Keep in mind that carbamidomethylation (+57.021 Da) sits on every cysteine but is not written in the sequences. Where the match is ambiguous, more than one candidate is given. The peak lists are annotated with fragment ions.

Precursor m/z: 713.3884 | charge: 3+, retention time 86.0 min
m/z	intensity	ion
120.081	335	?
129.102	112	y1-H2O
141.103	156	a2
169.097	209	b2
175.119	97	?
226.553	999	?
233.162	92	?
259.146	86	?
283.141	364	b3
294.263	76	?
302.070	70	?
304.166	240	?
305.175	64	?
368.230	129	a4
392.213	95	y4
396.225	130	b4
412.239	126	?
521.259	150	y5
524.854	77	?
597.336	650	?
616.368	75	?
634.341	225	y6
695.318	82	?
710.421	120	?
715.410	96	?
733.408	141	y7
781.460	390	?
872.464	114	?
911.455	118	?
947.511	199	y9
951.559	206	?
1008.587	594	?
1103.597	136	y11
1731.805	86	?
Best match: PANLPWKDLGVDVVIESTGK
Est. probability: 0.90
Alternatives: none
Mods: none; Formula: C97H156N24O30; Precursor error: +0.7 ppm; Intensity explained: 30%; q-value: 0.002; Termini: one end was not made by the enzyme; Residues the ladder does not order: P1-A2, P5-L9, G10-V11, D12-V13, S17-K20

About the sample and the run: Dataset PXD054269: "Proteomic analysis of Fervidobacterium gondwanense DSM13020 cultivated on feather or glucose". Source organism: Fervidobacterium gondwanense DSM 13020. Sample details: strain: DSM 13020; genome: CP126501. Digest: trypsin. MS/MS acquired on Orbitrap Exploris 480.